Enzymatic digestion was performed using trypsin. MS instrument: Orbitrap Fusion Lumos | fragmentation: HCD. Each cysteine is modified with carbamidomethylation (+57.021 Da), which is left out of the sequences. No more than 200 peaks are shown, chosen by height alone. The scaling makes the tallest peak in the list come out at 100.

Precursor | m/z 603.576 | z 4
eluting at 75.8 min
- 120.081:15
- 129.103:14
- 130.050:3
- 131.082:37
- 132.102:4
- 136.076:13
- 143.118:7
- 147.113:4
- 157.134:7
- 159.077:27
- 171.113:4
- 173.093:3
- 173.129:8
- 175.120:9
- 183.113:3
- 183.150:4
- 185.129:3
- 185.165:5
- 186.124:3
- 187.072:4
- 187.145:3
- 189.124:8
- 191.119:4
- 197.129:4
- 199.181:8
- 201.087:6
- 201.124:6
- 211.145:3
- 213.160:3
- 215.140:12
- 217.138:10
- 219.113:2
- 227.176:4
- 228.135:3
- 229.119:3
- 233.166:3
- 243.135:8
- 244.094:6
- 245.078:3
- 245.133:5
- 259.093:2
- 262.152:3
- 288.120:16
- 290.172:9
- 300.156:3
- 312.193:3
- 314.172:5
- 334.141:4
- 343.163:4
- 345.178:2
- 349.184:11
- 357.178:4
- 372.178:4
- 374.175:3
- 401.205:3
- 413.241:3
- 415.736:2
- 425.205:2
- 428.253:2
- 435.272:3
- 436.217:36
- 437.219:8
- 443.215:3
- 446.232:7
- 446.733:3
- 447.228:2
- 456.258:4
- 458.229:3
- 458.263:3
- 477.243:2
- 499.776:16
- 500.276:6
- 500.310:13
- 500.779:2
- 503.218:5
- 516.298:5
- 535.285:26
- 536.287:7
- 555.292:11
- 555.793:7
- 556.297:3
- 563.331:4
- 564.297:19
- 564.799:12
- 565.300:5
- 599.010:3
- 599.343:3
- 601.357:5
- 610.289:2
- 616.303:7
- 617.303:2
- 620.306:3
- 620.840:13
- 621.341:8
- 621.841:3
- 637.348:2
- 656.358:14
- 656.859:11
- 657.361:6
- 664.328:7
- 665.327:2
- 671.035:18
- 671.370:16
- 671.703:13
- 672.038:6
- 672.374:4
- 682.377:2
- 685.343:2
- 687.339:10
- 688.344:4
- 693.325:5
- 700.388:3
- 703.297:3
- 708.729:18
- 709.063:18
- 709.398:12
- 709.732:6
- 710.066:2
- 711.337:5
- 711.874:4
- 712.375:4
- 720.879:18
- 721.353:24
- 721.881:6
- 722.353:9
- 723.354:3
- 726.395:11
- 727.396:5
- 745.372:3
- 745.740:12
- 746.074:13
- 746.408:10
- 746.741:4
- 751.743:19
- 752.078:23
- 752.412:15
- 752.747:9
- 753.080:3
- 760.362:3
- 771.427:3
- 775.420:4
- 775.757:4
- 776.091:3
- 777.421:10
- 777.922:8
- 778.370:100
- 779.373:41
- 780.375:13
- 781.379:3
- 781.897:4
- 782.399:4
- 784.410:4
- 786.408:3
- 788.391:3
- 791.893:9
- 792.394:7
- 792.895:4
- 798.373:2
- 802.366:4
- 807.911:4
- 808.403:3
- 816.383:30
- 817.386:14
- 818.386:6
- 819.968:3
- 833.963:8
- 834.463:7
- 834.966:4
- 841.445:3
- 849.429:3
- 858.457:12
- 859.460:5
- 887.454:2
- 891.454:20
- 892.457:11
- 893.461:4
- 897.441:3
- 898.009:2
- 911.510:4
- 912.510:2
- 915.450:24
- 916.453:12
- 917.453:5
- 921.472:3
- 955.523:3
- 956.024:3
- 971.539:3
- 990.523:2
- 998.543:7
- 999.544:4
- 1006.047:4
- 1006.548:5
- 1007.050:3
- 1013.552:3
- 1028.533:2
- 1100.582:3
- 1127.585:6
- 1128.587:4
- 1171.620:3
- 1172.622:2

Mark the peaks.
y1 +R = 175.120 | y3 +FL = 435.272 | y4 +Q = 563.331 | y5 +Y = 726.395 | y7 +GK = 911.510 | y7++ = 456.258 | y8 +S = 998.543 | y8++ = 499.776 | y9 +E = 1127.585 | y9++ = 564.297 | y10++ +I = 620.840 | y11++ +A = 656.358 | y12++ +E = 720.879 | y13++ +I = 777.421 | y14++ +L = 833.963 | y15++ +K = 898.009 | y15+++ = 599.010 | y16++ +D = 955.523 | y16+++ = 637.348 | y17++ +T = 1006.047 | y17+++ = 671.035 | y18+++ +I = 708.729 | y19+++ +E = 751.743 | y20+++ +A = 775.420 | b2 +SA = 159.077 | b3 +E = 288.120 | b4 +I = 401.205 | b7 +TDK = 745.372 | b8 +L = 858.457 | b9 +I = 971.539 | b10 +E = 1100.582 | b11 +A = 1171.620 | y9-H2O++ = 555.292 | y12-H2O++ = 711.874 | a2 = 131.082 | internal-AEI = 314.172 | internal-TDK = 345.178 | internal-SGKY = 436.217 | internal-EAIE = 443.215 | internal-ITDK = 458.263 | internal-GKYQ = 477.243 | immonium F = 120.081 | immonium Y = 136.076 | internal-SGKY isotope = 437.219 | y8++ isotope = 500.276 | y8++ 2nd isotope = 500.779 | y9-H2O++ isotope = 555.793 | y9-H2O++ 2nd isotope = 556.297 | y9++ isotope = 564.799 | y9++ 2nd isotope = 565.300 | y15+++ isotope = 599.343 | y10++ isotope = 621.341 | y10++ 2nd isotope = 621.841 | y11++ isotope = 656.859 | y11++ 2nd isotope = 657.361 | y17+++ isotope = 671.370 | y17+++ 2nd isotope = 671.703 | y17+++ 3rd isotope = 672.038 | y18+++ isotope = 709.063 | y18+++ 2nd isotope = 709.398 | y18+++ 3rd isotope = 709.732 | y12-H2O++ isotope = 712.375 | y5 isotope = 727.396 | y19+++ isotope = 752.078 | y19+++ 2nd isotope = 752.412 | y19+++ 3rd isotope = 752.747 | y20+++ isotope = 775.757 | y20+++ 2nd isotope = 776.091 | y13++ isotope = 777.922 | y14++ isotope = 834.463 | y14++ 2nd isotope = 834.966 | b8 isotope = 859.460 | y7 isotope = 912.510 | y16++ isotope = 956.024 | y8 isotope = 999.544 | y17++ isotope = 1006.548 | y17++ 2nd isotope = 1007.050 | y9 isotope = 1128.587 | b11 isotope = 1172.622

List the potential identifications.
#1 SAEITDKLIEAIESGKYQFLR - 0.99

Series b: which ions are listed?
b2, b3, b4, b7, b8, b9, b10 and b11.

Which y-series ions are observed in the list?
y1, y3, y4, y5, y7, y8, y9, y10, y11, y12, y13, y14, y15, y16, y17, y18, y19 and y20.